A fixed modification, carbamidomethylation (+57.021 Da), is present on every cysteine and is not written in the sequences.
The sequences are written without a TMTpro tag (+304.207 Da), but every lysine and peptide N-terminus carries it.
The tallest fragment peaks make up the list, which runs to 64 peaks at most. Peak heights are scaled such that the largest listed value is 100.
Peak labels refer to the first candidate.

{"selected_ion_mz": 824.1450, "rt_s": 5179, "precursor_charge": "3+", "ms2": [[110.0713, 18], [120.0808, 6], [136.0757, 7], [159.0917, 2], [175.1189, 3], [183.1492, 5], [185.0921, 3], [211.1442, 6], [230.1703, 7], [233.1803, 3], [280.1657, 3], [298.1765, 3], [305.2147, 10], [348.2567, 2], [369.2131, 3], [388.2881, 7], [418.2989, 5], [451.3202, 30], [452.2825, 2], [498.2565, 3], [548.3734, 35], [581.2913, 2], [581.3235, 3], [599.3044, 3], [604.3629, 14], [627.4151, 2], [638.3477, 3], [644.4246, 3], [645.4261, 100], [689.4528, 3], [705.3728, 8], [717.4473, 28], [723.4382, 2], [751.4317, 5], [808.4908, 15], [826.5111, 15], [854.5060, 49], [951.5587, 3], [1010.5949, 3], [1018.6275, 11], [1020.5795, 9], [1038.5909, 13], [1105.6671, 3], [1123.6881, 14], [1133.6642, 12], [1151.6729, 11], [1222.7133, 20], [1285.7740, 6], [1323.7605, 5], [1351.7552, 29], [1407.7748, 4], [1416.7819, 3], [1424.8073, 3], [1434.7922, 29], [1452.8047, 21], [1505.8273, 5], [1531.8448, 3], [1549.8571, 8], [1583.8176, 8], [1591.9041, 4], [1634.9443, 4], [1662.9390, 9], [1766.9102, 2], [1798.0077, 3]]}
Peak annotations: 451.3202 y_1; 548.3734 y_2; 645.4261 y_3; 808.4908 y_4; 1018.6275 y_6; 418.2989 b_1; 604.3629 b_3; 717.4473 b_4; 854.5060 b_5; 951.5587 b_6; 1038.5909 b_7; 1151.6729 b_8; 1222.7133 b_9; 1351.7552 b_10; 1452.8047 b_11; 1549.8571 b_12; 1662.9390 b_13; 627.4151 y_3-H2O; 751.4317 y_11-H2O²⁺; 1020.5795 b_7-H2O; 1133.6642 b_8-H2O; 1434.7922 b_11-H2O; 1531.8448 b_12-H2O; 689.4528 a_4; 826.5111 a_5; 1010.5949 a_7; 1123.6881 a_8; 1323.7605 a_10; 1424.8073 a_11; 1634.9443 a_13; 183.1492 int PL-CO; 185.0921 int PS; 211.1442 int PL; 280.1657 int PSL-H2O; 298.1765 int PSL; 369.2131 int PSLA; 498.2565 int PSLAE; 599.3044 int PSLAET; 110.0713 immonium H; 136.0757 immonium Y; 305.2147 tag ion
Potential peptides:
- IGELHPSLAETPLYPPK: 99%
Modified residues: only the fixed ones
Molecular formula: C103[13C]14H186N22[15N]4O31
Calculated mass: 2469.4128 Da
Error: +0.1 ppm
Matched intensity: 86%

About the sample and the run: Material from Rattus norvegicus was analysed. Sample conditions: material: hippocampus; time: young adult (8 weeks old at start); tmt mix: ethanol gavage and water gavage rats; fraction: 7. Digestion protease: trypsin. Spectra from Q Exactive HF.